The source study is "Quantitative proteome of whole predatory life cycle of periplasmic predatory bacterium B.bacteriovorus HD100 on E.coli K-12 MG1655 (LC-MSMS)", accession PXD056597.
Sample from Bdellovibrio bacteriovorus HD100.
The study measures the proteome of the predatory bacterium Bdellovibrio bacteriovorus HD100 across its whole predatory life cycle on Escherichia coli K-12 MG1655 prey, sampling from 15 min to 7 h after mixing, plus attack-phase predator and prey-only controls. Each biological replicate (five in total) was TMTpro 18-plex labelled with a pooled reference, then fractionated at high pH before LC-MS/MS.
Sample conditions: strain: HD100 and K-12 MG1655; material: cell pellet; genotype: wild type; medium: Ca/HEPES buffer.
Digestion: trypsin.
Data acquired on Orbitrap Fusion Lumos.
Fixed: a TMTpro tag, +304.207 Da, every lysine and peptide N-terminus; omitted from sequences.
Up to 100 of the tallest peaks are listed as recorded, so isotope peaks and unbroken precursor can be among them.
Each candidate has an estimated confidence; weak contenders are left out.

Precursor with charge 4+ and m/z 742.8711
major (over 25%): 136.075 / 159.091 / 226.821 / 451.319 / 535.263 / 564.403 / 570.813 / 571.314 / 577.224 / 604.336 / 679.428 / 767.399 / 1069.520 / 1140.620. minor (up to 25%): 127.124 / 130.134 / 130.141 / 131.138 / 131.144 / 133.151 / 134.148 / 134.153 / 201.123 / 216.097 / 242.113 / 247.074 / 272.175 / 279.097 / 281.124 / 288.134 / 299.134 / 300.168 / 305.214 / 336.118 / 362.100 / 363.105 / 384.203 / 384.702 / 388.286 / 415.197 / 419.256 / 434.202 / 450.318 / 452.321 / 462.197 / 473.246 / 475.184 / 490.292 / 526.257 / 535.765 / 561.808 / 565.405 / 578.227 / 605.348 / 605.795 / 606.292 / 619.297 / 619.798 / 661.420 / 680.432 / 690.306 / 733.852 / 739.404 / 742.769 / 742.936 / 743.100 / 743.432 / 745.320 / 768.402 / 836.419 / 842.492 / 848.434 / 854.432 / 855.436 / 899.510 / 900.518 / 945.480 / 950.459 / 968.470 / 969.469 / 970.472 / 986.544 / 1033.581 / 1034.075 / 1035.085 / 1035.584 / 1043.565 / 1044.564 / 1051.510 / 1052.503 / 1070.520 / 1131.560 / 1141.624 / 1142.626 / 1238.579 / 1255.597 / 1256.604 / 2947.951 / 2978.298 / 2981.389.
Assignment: NANYSNTWIDMDVPGSGYDLK
Certainty: near certain
Elemental formula: C119[13C]14H200N28[15N]4O42S; Theoretical neutral mass: 2967.4570 Da; Error: -0.6 ppm; Explained intensity: 72%; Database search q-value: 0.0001; Source protein: Similar to cell wall-associated protein wapA (Bd0109, Q6MRH5); Residues: 24-44; Organism: Bdellovibrio bacteriovorus
Explained peaks: 127.124 tag reporter | 130.134 tag reporter | 130.141 tag reporter | 131.138 tag reporter | 131.144 tag reporter | 133.151 tag reporter | 134.148 tag reporter | 134.153 tag reporter | 136.075 Imm-Y | 159.091 Imm-W | 216.097 NT internal | 242.113 PGS internal | 247.074 DM internal | 272.175 WI-CO internal | 279.097 YD internal | 288.134 TW internal | 299.134 PGSG internal | 300.168 WI internal | 305.214 intact tag | 336.118 GYD internal | 362.100 DMD internal | 363.105 DMD internal isotope | 415.197 WID internal | 419.256 b1 | 451.319 y1 | 452.321 y1 isotope | 462.197 PGSGY internal | 475.184 IDMD internal | 490.292 b2 | 561.808 y8-H2O++ | 564.403 y2 | 565.405 y2 isotope | 570.813 y8++ | 571.314 y8++ isotope | 577.224 PGSGYD internal | 578.227 PGSGYD internal isotope | 604.336 b3 | 661.420 y3-H2O | 679.428 y3 | 680.432 y3 isotope | 739.404 a4 | 767.399 b4 | 768.402 b4 isotope | 836.419 b5-H2O | 842.492 y4 | 848.434 y13-H2O++ | 854.432 b5 | 855.436 b5 isotope | 899.510 y5 | 900.518 y5 isotope | 968.470 b6 | 969.469 b6 isotope | 970.472 b6 2nd isotope | 986.544 y6 | 1043.565 y7 | 1044.564 y7 isotope | 1051.510 b7-H2O | 1069.520 b7 | 1070.520 b7 isotope | 1140.620 y8 | 1141.624 y8 isotope | 1142.626 y8 2nd isotope | 1238.579 b8-NH3 | 1255.597 b8 | 1256.604 b8 isotope